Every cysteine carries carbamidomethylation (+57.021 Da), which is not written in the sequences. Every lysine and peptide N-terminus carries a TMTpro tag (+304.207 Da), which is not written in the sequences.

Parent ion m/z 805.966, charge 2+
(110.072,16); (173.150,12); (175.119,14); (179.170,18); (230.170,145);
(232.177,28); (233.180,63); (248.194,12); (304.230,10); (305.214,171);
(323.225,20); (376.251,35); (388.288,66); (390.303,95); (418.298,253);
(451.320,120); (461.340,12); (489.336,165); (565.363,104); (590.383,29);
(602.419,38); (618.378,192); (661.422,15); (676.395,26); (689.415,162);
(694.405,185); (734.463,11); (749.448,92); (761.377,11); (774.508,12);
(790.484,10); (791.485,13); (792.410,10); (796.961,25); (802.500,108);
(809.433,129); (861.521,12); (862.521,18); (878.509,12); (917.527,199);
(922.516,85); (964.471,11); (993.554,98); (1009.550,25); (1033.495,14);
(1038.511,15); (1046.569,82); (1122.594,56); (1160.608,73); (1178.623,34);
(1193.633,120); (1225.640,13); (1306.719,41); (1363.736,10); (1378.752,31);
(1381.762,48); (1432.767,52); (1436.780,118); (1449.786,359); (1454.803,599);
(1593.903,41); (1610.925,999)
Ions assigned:
- 451.32: y1 +K
- 565.36: y2 +N
- 694.41: y3 +E
- 809.43: y4 +D
- 922.52: y5 +L
- 993.55: y6 +A
- 1122.59: y7 +E
- 1193.63: y8 +A
- 418.30: b1 +L
- 489.34: b2 +A
- 618.38: b3 +E
- 689.42: b4 +A
- 802.50: b5 +L
- 917.53: b6 +D
- 1046.57: b7 +E
- 1160.61: b8 +N
- 676.40: y3-H2O
- 792.41: y4-NH3
- 390.30: a1
- 461.34: a2
- 590.38: a3
- 661.42: a4
- 774.51: a5
- 796.96: p-H2O++
- 1610.93: p
- 305.21: whole tag
Peptide call: LAEALDENK
Confidence in the match: high
Calculated mass: 1609.9172 Da; Backbone bonds with an ion: 8 of 8; Source protein: Mitochondrial proton/calcium exchanger protein (LOC103067614, A0A9F2NR53); Species: Python bivittatus; Measured neutral mass: 1609.917 Da

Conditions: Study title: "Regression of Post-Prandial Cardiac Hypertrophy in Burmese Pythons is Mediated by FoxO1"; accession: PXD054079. The sample originates from Python bivittatus. The sample: material: heart ventricle tissue; mixed: pooled feeding timepoints (TMT multiplex). For digestion, trypsin was used. The data come from Q Exactive HF-X. Fragment m/z values are singly charged equivalents where a charge could be assigned, and as recorded otherwise.